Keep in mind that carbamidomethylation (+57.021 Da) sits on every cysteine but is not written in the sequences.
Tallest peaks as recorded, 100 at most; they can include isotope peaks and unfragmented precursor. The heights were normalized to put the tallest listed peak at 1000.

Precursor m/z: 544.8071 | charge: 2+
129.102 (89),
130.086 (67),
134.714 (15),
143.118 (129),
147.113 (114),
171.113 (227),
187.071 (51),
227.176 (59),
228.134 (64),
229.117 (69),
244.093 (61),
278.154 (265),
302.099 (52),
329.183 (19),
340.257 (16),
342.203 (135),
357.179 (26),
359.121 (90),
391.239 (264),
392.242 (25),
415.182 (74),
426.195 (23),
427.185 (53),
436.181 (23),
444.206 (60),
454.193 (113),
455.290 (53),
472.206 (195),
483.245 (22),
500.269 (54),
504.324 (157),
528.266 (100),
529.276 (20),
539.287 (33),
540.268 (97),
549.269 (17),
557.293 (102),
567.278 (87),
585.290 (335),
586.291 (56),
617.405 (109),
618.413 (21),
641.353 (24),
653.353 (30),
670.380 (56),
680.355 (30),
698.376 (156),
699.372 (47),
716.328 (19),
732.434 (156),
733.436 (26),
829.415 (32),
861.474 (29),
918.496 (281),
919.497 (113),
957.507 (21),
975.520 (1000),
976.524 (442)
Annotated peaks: 147.113: y1 +K, 278.154: y2 +M, 391.239: y3 +I, 504.324: y4 +L, 617.405: y5 +L, 732.434: y6 +D, 861.474: y7 +E, 918.496: y8 +G, 975.520: y9 +G, 171.113: b2 +IG, 228.134: b3 +G, 357.179: b4 +E, 472.206: b5 +D, 585.290: b6 +L, 698.376: b7 +L, 129.102: y1-H2O, 130.086: y1-NH3, 957.507: y9-H2O, 454.193: b5-H2O, 567.278: b6-H2O, 680.355: b7-H2O, 143.118: a2, 329.183: a4, 444.206: a5, 557.293: a6, 670.380: a7, 187.071: internal-GE, 227.176: internal-LL, 229.117: internal-DL, 244.093: internal-GGE, 302.099: internal-GED, 342.203: internal-DLL, 359.121: internal-GGED, 415.182: internal-GEDL, 455.290: internal-DLLI, 392.242: y3 isotope, 586.291: b6 isotope, 618.413: y5 isotope, 733.436: y6 isotope, 919.497: y8 isotope, 976.524: y9 isotope
Best match: IGGEDLLIMK
Conf.: high
Mods: none | Chemical formula: C48H85N11O15S | Bond coverage: 9 of 9 | Protein: Co-chaperonin GroES (groES, P0CB34) | Location: 80-89 | Residues whose order the peaks leave open: none

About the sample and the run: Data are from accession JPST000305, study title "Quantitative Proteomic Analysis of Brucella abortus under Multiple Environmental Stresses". The sample was taken from Brucella abortus. Sample conditions: strain: 104-M; material: cells. Digestion enzyme: trypsin. Measurements were performed with Q Exactive as the instrument.